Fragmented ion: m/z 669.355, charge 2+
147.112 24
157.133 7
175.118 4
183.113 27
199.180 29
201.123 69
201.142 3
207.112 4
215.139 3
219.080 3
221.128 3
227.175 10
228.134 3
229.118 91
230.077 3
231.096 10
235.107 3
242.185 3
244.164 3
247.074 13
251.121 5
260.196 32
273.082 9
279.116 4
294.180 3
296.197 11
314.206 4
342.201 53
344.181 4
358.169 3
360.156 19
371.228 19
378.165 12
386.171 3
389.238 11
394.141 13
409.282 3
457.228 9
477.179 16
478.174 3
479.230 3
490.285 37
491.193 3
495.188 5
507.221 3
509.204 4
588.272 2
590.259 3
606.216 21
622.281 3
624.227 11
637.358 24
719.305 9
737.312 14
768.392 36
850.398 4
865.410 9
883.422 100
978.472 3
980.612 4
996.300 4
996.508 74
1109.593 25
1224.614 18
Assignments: y1 +K = 147.112 | y2 +I = 260.196 | y3 +E = 389.238 | y4 +T = 490.285 | y5 +F = 637.358 | y6 +M = 768.392 | y7 +D = 883.422 | y8 +L = 996.508 | y9 +I = 1109.593 | y10 +D = 1224.614 | b2 +LD = 229.118 | b3 +I = 342.201 | y2-H2O = 242.185 | y3-H2O = 371.228 | y7-H2O = 865.410 | a2 = 201.123 | a3 = 314.206 | int. IL-CO = 199.180 | int. DM-CO = 219.080 | int. IL = 227.175 | int. TE = 231.096 | int. DM = 247.074 | int. MF-CO = 251.121 | int. MF = 279.116 | int. TEI = 344.181 | int. LDM = 360.156 | int. FTE = 378.165 | int. DMF = 394.141 | int. DILD = 457.228 | int. DMFT = 495.188 | int. MFTE = 509.204
Possible sequences: {"LDILDMFTEIK": "99%"}
PTMs: none | Chemical formula: C61H100N12O19S | Theoretical neutral mass: 1336.6948 Da | Explained intensity: 79% | Bond coverage: 10 of 10 | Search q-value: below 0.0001 | Protein: Adenylosuccinate synthetase isozyme 2 (ADSS2, P30520) | Order not fixed by the main ion series: none

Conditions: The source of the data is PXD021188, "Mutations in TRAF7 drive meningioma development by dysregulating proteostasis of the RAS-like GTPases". Sample species: Homo sapiens. Experimental condition: material: primary meningeal cells; extract: tryptic digest, total proteome. Proteolytic enzyme: trypsin. Data acquired on Q Exactive HF.